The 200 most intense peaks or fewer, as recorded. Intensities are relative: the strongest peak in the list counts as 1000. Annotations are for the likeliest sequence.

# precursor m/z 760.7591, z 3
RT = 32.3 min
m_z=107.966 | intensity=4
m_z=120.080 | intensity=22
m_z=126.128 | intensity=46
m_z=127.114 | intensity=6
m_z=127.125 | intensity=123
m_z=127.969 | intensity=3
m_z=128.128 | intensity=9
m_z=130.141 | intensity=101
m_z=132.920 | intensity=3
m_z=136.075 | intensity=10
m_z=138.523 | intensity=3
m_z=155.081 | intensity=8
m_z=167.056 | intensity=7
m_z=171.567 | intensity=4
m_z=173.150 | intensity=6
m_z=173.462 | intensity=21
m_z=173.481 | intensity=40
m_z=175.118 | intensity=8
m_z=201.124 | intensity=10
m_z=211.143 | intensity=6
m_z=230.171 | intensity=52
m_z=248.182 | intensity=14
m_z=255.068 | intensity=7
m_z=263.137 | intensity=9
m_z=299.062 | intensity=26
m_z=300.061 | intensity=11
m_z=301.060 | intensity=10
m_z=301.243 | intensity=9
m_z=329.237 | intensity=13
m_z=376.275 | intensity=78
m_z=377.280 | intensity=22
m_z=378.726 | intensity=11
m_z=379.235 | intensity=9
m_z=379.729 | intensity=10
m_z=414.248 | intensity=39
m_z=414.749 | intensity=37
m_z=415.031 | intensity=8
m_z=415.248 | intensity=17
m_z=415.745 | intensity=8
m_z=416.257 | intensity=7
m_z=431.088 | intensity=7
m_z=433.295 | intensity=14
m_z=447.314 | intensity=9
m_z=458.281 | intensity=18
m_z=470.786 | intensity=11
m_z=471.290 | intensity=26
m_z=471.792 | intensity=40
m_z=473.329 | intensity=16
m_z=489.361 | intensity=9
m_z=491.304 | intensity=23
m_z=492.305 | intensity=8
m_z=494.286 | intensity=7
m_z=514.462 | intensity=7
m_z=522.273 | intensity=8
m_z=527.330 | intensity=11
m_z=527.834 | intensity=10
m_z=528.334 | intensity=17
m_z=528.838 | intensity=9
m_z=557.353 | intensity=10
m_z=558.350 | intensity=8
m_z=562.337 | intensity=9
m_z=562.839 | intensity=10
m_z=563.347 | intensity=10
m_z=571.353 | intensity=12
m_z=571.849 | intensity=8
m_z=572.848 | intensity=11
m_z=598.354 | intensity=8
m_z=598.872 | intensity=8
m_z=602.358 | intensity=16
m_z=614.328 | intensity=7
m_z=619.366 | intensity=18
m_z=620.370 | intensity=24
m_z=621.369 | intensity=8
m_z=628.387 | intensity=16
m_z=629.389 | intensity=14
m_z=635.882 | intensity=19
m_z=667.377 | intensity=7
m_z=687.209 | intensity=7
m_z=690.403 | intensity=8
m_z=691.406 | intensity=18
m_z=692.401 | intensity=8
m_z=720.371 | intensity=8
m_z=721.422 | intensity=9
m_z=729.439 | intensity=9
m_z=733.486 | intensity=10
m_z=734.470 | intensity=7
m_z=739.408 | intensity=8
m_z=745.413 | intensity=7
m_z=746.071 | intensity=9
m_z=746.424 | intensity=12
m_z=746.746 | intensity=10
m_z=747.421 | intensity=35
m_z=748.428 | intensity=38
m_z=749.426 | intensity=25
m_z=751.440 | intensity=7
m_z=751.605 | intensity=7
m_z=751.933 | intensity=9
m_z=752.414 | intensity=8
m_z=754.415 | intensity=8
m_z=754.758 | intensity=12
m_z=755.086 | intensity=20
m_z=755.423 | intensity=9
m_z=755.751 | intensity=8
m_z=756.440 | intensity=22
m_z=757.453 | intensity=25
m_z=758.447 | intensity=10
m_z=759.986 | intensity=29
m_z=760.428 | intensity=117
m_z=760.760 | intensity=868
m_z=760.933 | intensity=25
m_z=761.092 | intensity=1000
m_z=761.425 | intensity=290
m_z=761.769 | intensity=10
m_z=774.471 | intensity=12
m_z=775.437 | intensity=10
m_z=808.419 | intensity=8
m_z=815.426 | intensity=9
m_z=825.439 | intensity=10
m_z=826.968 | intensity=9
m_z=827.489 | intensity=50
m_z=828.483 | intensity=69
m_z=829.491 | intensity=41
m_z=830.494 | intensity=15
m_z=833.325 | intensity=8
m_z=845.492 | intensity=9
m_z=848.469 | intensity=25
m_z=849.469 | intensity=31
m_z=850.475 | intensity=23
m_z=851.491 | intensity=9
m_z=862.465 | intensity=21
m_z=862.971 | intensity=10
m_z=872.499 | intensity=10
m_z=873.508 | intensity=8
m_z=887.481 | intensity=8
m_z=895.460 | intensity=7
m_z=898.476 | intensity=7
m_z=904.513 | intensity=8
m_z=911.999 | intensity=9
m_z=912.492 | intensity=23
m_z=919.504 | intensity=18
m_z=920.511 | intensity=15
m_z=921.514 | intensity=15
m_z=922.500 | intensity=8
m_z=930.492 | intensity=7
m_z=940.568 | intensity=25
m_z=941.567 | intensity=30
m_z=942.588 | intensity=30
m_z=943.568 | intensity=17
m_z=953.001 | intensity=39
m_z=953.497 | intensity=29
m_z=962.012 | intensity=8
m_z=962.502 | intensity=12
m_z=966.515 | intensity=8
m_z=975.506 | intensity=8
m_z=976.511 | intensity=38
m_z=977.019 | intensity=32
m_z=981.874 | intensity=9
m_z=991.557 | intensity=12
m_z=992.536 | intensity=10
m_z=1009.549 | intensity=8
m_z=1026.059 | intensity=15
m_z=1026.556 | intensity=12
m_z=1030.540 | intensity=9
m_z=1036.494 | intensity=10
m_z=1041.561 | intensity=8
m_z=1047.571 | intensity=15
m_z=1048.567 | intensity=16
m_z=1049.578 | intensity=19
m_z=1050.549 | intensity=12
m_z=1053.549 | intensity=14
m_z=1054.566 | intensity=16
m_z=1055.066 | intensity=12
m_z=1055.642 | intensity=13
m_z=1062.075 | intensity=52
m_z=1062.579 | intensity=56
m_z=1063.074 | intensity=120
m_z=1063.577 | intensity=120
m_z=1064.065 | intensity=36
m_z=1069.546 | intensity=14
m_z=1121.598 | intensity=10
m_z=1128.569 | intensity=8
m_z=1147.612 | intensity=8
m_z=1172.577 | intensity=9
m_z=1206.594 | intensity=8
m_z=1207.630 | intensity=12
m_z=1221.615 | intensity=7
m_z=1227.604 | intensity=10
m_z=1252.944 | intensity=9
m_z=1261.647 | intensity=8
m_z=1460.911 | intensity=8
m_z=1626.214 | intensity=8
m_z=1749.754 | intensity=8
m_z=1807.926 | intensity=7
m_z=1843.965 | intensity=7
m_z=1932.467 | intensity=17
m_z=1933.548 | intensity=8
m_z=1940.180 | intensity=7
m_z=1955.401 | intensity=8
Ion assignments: -
What it could be: none found
Precursor neutral mass: 2279.255 Da

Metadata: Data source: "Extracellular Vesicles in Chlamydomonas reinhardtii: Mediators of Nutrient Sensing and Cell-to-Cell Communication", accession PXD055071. Species sampled: Chlamydomonas reinhardtii. Recorded for this sample: material: extracellular vesicles from culture medium. Protease for the digest: trypsin. The spectra come from Orbitrap Fusion, and fragmentation was by HCD.